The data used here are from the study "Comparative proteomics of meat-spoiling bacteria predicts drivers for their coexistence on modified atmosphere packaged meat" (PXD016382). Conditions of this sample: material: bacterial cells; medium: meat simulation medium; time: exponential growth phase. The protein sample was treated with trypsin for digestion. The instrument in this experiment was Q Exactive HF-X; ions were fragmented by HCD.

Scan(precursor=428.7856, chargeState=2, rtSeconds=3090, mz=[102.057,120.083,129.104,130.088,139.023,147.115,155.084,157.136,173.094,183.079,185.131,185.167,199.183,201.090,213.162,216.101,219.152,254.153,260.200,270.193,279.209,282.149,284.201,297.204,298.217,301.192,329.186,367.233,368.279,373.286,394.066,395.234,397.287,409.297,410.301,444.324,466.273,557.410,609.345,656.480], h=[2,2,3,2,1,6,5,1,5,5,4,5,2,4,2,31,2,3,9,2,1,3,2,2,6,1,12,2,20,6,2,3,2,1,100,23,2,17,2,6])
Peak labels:
147.115  y1+ +K
260.200  y2+ +L
373.286  y3+ +L
444.324  y4+ +A
557.410  y5+ +I
279.209  y5++
656.480  y6+ +V
201.090  b2+ +EA
129.104  y1-H2O+
130.088  y1-NH3+
183.079  b2-H2O+
282.149  b3-H2O+
395.234  b4-H2O+
466.273  b5-H2O+
102.057  a1+
173.094  a2+
284.201  AVI internal
298.217  IAL internal
397.287  VIAL internal
ID: EAVIALLK - very high, 99%
Share of listed intensity explained: 34%
Backbone bonds with an ion: 6 of 7
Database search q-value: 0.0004
Measured neutral mass: 855.557 Da
Stretches of unproven order: E1-A2